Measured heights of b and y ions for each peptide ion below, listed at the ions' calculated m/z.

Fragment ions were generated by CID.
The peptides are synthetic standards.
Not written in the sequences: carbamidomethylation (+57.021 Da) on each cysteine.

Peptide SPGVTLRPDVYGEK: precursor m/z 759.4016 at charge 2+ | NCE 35
242.114 <0.07> b3
276.155 <0.06> y2
333.177 <0.18> y3
341.182 <0.07> b4
356.211 <0.01> b7^2+
442.230 <0.09> b5
462.251 <0.01> b9^2+
482.248 <0.01> y8^2+
496.240 <0.25> y4
511.785 <0.04> b10^2+
538.790 <0.06> y9^2+
555.314 <0.03> b6
589.314 <0.13> y10^2+
593.317 <0.03> b11^2+
595.309 <0.81> y5
621.828 <0.06> b12^2+
638.848 <0.07> y11^2+
667.359 <0.46> y12^2+
686.349 <0.13> b13^2+
710.336 <0.07> y6
711.415 <0.49> b7
715.886 <0.22> y13^2+
807.388 <0.42> y7
808.468 <0.15> b8
923.495 <1.00> b9
963.489 <0.12> y8
1022.563 <0.30> b10
1076.573 <0.24> y9
1177.621 <0.43> y10
1185.626 <0.34> b11
1242.648 <0.19> b12
1276.690 <0.06> y11
1333.711 <0.12> y12
1371.690 <0.55> b13

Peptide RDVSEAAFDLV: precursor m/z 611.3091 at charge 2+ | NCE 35
231.170 <0.04> y2
346.197 <0.04> y3
365.180 <0.02> b7^2+
371.204 <0.01> b3
438.714 <0.04> b8^2+
458.236 <0.02> b4
493.266 <0.09> y4
496.228 <0.30> b9^2+
552.770 <1.00> b10^2+
564.303 <0.06> y5
587.278 <0.05> b5
635.340 <0.03> y6
658.315 <0.06> b6
729.353 <0.20> b7
851.415 <0.01> y8
876.421 <0.18> b8
991.448 <0.34> b9
1104.532 <0.04> b10

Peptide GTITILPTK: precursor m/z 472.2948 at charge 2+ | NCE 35
147.113 <0.04> y1
159.076 <0.06> b2
248.160 <0.02> y2
272.160 <0.08> b3
336.718 <0.07> y6^2+
345.213 <0.67> y3
373.208 <0.37> b4
393.260 <0.84> y7^2+
443.784 <0.22> y8^2+
458.297 <0.99> y4
486.292 <0.26> b5
571.381 <0.60> y5
599.376 <0.38> b6
672.429 <1.00> y6
696.429 <0.02> b7
785.513 <0.24> y7
797.477 <0.10> b8

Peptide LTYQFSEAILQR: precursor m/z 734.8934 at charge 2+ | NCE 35
215.139 <0.02> b2
303.178 <0.23> y2
378.202 <0.03> b3
416.262 <1.00> y3
482.267 <0.01> y8^2+
506.261 <0.17> b4
529.346 <0.46> y4
546.296 <0.05> y9^2+
600.383 <0.48> y5
627.828 <0.73> y10^2+
653.329 <0.27> b5
678.351 <0.10> y11^2+
729.425 <0.19> y6
816.457 <0.96> y7
869.404 <0.11> b7
940.441 <0.20> b8
963.526 <0.94> y8
1053.525 <0.41> b9
1091.584 <0.34> y9
1166.609 <0.14> b10
1254.648 <0.16> y10
1294.668 <0.10> b11

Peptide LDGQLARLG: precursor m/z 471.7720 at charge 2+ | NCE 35
189.123 <0.16> y2
229.118 <0.34> b2
286.140 <0.08> b3
329.206 <0.02> y6^2+
345.224 <0.49> y3
357.716 <0.13> y7^2+
377.714 <0.21> b7^2+
414.198 <0.36> b4
415.230 <0.13> y8^2+
416.262 <1.00> y4
434.256 <0.33> b8^2+
527.282 <0.24> b5
529.346 <0.76> y5
598.320 <0.15> b6
657.404 <0.09> y6
714.426 <0.62> y7
754.421 <0.31> b7
829.453 <0.12> y8